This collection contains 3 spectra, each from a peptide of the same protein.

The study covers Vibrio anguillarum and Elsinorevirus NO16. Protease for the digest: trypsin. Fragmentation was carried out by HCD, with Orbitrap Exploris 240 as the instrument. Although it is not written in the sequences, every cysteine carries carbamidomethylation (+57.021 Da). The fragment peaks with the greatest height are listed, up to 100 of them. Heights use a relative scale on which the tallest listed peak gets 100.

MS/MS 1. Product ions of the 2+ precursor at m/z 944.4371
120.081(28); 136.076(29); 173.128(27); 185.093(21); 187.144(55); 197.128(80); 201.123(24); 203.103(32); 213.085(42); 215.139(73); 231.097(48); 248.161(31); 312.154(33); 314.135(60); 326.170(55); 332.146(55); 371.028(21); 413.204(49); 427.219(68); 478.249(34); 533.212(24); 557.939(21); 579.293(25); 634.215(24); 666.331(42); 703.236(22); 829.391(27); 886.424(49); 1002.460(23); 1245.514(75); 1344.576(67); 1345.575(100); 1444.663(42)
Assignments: 248.161 y2 | 478.249 y4 | 579.293 y5 | 666.331 y6 | 829.391 y7 | 886.424 y8 | 1245.514 y11 | 1344.576 y12 | 215.139 b2 | 1002.460 b9 | 197.128 b2-H2O | 326.170 b3-H2O | 427.219 b4-H2O | 187.144 a2 | 173.128 TV-CO internal | 185.093 TT-H2O internal | 201.123 TV internal | 203.103 TT internal | 213.085 TE-H2O internal | 231.097 TE internal | 314.135 TET-H2O internal | 332.146 TET internal | 136.076 immonium Y | 1345.575 y12 iso1
Putative peptide: ITETVVDEDGYSTTETK
ID confidence: high, 99%

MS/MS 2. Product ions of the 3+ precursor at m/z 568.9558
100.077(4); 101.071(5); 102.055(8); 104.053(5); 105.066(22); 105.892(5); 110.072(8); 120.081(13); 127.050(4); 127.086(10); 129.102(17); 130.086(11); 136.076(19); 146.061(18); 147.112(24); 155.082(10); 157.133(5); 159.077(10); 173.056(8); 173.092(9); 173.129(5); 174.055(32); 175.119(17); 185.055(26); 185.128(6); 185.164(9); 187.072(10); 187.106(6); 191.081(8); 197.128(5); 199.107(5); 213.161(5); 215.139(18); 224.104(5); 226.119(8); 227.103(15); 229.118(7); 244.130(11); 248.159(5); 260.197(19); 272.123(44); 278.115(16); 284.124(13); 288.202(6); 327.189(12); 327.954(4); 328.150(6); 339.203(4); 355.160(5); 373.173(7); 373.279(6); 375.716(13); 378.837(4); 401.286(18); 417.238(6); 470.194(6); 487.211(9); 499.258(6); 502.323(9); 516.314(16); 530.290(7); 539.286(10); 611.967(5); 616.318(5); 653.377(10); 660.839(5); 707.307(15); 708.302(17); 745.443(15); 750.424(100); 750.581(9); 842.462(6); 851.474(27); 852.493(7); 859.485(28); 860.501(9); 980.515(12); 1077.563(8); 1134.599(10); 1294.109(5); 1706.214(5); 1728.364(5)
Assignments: 175.119 y1 | 288.202 y2 | 401.286 y3 | 516.314 y4 | 653.377 y5 | 327.189 y5++ | 750.424 y6 | 375.716 y6++ | 851.474 y7 | 980.515 y8 | 1077.563 y9 | 539.286 y9++ | 1134.599 y10 | 660.839 y12++ | 173.056 b2 | 272.123 b3 | 417.238 y7-H2O++ | 244.130 a3 | 284.124 GPE internal | 328.150 PET internal | 102.055 immonium E | 110.072 immonium H
Putative peptide: GDVIADGPETPHDILR
ID confidence: high, 99%

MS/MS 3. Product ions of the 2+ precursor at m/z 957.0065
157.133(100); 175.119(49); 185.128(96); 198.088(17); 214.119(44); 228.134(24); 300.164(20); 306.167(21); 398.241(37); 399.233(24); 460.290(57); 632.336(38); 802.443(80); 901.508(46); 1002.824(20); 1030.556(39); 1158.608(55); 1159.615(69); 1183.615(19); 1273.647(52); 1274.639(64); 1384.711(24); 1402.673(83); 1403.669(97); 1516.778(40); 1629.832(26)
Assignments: 175.119 y1 | 460.290 y4 | 632.336 y6 | 802.443 y8 | 901.508 y9 | 1030.556 y10 | 1158.608 y12 | 1273.647 y13 | 1402.673 y14 | 1629.832 y16 | 185.128 b2 | 398.241 b4 | 157.133 a2 | 214.119 VN internal | 228.134 NI internal | 1159.615 y12 iso1 | 1274.639 y13 iso1 | 1403.669 y14 iso1
Putative peptide: AIVNIEDGAEVGIGDTLAR
ID confidence: high, 99%

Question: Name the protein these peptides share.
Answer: DNA-directed RNA polymerase subunit beta' (rpoC, A0A191W0Z3, Vibrio anguillarum).

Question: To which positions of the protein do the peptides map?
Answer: ITETVVDEDGYSTTETK (552-568), AIVNIEDGAEVGIGDTLAR (1105-1123), GDVIADGPETPHDILR (1206-1221).

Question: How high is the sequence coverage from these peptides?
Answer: Of 1400 residues, they cover 52 (4%).